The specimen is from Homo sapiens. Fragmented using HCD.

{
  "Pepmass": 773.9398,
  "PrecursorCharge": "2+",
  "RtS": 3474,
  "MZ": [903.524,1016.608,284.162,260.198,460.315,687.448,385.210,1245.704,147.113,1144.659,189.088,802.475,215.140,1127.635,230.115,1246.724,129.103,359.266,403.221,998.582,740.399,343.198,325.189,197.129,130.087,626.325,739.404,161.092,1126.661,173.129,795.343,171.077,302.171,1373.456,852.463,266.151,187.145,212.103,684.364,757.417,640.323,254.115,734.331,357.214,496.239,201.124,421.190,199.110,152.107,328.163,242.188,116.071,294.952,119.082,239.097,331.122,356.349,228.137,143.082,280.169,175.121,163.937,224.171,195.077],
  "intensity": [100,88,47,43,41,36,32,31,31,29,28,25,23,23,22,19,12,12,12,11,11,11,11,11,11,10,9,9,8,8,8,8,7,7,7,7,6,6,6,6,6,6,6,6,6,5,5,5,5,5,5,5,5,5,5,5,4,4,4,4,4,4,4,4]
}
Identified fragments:
147.113  y1 +K
260.198  y2 +L
359.266  y3 +V
460.315  y4 +T
687.448  y6 +NL
802.475  y7 +D
903.524  y8 +T
1016.608  y9 +L
1144.659  y10 +Q
1245.704  y11 +T
189.088  b2 +TS
302.171  b3 +L
403.221  b4 +T
129.103  y1-H2O
130.087  y1-NH3
242.188  y2-H2O
998.582  y9-H2O
1126.661  y10-H2O
1127.635  y10-NH3
171.077  b2-H2O
284.162  b3-H2O
385.210  b4-H2O
161.092  a2
173.129  internal-SL-CO
187.145  internal-LT-CO
197.129  internal-LT-H2O
201.124  internal-SL
212.103  internal-TQ-H2O
215.140  internal-LT
228.137  internal-NL
230.115  internal-TQ
325.189  internal-LTQ-H2O
343.198  internal-LTQ
Best candidate: TSLTQLTDNLTVLK - secure
Modifications: none
Chemical formula: C67H119N17O24
Calculated mass: 1545.8614 Da
Error: +2.4 ppm
Matched intensity: 80%
Backbone bonds with an ion: 11 of 13
Protein match: E3 ubiquitin-protein ligase TRIM32 (TRIM32, Q13049)
Precursor neutral mass: 1545.865 Da
Residues the ladder does not order: T1-S2, N9-L10